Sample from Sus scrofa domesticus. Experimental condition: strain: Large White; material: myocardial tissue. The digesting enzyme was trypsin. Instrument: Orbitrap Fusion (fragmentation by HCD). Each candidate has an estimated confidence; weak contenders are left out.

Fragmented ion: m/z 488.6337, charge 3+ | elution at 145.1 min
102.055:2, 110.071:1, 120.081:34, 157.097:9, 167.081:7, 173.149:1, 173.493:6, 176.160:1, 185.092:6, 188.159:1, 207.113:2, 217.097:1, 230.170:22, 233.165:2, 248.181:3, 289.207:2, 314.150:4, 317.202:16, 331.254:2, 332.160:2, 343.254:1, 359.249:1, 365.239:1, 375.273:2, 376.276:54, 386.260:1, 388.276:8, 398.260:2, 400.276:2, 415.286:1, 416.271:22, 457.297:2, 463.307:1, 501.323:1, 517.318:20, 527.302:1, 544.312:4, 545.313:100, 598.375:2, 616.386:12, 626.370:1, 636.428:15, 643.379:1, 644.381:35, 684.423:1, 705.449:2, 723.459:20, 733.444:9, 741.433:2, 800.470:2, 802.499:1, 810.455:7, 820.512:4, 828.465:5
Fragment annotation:
y1	376.276
y3	636.428
y4	723.459
y5	820.512
b1	317.202
b2	416.271
b3	545.313
b4	644.381
b5	741.433
b6	828.465
y1-NH3	359.249
y4-H2O	705.449
y5-H2O	802.499
b2-H2O	398.260
b3-H2O	527.302
b4-H2O	626.370
b6-H2O	810.455
a1	289.207
a2	388.276
a3	517.318
a4	616.386
a6	800.470
PS-CO internal	157.097
PS-H2O internal	167.081
PS internal	185.092
PSF-H2O internal	314.150
PSF internal	332.160
Imm-E	102.055
Imm-F	120.081
intact tag	230.170
Best hit: [TMT6plex]-SVEVPSFLK[TMT6plex] (confidence 0.99)
Molecular formula: C63[13C]8H116N12[15N]2O18 | Theoretical neutral mass: 1462.8801 Da | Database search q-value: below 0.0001